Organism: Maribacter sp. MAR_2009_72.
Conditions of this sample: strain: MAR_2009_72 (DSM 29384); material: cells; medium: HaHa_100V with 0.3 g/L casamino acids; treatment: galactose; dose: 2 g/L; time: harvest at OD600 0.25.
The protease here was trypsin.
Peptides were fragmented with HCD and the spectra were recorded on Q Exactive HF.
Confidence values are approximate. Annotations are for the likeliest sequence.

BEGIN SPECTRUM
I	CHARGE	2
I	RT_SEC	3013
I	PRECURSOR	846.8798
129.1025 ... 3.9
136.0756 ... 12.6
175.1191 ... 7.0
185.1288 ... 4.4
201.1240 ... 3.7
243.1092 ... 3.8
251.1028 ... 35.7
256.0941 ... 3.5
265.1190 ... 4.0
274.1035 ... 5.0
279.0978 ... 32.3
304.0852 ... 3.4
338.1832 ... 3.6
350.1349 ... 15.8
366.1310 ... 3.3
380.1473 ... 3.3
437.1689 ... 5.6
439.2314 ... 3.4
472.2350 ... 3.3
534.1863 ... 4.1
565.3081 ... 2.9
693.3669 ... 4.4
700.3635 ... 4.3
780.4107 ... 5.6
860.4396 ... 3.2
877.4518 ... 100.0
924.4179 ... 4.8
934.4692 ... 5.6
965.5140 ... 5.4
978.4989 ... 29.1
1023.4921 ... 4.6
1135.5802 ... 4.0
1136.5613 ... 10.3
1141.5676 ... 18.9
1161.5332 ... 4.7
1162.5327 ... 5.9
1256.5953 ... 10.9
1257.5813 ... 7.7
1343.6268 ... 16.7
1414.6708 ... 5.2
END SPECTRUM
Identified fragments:
175.1191  y1+
338.1832  y2+
565.3081  y4+
693.3669  y6+
780.4107  y7+
877.4518  y8+
439.2314  y8++
978.4989  y9+
1141.5676  y10+
1256.5953  y11+
1343.6268  y12+
1414.6708  y13+
279.0978  b2+
350.1349  b3+
437.1689  b4+
860.4396  y8-NH3+
534.1863  b5-H2O+
251.1028  a2+
243.1092  internal GAN
256.0941  internal ASD-H2O
265.1190  internal YT
274.1035  internal ASD
366.1310  internal SDY
380.1473  internal DYT
136.0756  Y immonium
Plausible peptides:
1. DYASDYTPSGANLYR (99%)
PTMs: none; Chemical formula: C74H105N19O27; Intensity explained: 82%; Backbone bonds with an ion: 11 of 14; Peptide ends: one end was not made by the enzyme; Stretches of unproven order: D1-Y2, G10-A11, N12-L13